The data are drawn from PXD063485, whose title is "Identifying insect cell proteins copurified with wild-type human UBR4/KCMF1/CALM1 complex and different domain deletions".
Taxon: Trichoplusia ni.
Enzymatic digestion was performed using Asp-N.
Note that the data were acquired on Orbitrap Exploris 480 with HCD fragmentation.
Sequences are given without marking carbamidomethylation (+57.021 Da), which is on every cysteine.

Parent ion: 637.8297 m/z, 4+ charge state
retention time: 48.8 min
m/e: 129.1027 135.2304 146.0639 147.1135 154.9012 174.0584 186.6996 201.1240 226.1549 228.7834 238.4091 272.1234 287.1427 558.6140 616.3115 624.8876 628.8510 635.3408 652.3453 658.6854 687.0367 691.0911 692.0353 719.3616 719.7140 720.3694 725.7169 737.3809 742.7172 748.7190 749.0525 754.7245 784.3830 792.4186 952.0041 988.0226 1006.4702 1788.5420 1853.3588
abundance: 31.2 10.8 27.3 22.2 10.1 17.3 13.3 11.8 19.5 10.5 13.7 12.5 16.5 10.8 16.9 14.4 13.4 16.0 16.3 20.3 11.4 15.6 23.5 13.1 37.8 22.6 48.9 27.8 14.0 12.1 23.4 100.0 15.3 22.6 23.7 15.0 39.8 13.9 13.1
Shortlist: {"[Acetyl]-MISTTANSKVKNPKGTEGIDASEK": "90%"}
Modifications: acetylation on the N-terminus | Calculated mass: 2547.2850 Da | Cleavages seen: 9 of 23 | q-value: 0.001 | Source protein: non-specific serine/threonine protein kinase (LOC113498229, A0A7E5W023) | Position in protein: 1-24 | Protein's organism: Trichoplusia ni
Assignments: y22^3+ 754.7245, y21^3+ 725.7169, y10 1006.4702, y1-H2O 129.1027, y14^2+ 737.3809, a1 146.0639, y20^3+ 692.0353, y23^3+ 792.4186, y1 147.1135, int. PK 226.1549, b1 174.0584, y12^2+ 616.3115, b2 287.1427, y7 719.3616, int. IS 201.1240